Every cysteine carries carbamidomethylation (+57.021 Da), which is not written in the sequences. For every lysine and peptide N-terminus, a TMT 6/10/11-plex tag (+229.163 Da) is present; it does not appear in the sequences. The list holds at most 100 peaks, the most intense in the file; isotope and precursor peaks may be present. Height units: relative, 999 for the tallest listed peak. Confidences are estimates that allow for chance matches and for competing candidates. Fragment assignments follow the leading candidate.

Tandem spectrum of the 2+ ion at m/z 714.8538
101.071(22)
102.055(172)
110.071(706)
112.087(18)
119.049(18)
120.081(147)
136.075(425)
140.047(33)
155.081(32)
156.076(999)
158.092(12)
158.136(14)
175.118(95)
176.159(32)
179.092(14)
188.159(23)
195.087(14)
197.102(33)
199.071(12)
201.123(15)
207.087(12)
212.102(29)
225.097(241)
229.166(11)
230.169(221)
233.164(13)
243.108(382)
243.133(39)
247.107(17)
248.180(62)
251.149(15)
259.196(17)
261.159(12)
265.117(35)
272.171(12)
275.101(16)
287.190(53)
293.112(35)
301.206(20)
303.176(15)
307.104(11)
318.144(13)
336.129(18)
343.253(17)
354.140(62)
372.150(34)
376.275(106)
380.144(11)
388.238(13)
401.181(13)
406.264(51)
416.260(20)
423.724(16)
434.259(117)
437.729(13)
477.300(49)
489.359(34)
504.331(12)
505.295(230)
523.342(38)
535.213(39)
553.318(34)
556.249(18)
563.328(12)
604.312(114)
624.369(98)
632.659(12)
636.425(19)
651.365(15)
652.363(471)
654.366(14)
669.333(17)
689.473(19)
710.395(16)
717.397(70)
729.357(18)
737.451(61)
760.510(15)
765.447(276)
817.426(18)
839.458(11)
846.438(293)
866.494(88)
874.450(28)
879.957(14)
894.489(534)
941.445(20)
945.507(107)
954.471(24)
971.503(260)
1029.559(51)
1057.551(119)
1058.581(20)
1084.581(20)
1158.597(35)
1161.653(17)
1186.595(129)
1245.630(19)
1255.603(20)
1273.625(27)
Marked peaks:
156.08	y1
243.11	y2
372.15	y3
535.21	y4
287.19	b1
434.26	b2
505.30	b3
652.36	b4
765.45	b5
894.49	b6
1057.55	b7
1186.60	b8
1273.63	b9
225.10	y2-H2O
354.14	y3-H2O
259.20	a1
406.26	a2
477.30	a3
624.37	a4
737.45	a5
866.49	a6
1029.56	a7
1158.60	a8
1245.63	a9
233.16	internal-FL-CO
243.13	internal-LE
261.16	internal-FL
265.12	internal-EY-CO
275.10	internal-EY-H2O
293.11	internal-EY
380.14	internal-YES
102.06	immonium E
110.07	immonium H
120.08	immonium F
136.08	immonium Y
230.17	tag ion
Possible sequences: {"GFAFLEYESH": "confident"}
Formula: C65[13C]4H94N13[15N]O19 | Share of listed intensity explained: 74% | Source protein: RRM domain-containing protein (NEMVEDRAFT_v1g209974, A7SC28) | Neutral mass: 1427.693 Da

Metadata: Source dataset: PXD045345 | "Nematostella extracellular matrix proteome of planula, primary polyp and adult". Organism: Nematostella vectensis. Sample details: material: decellularized mesoglea (extracellular matrix). The sample was digested using trypsin. Analysis was carried out on Q Exactive.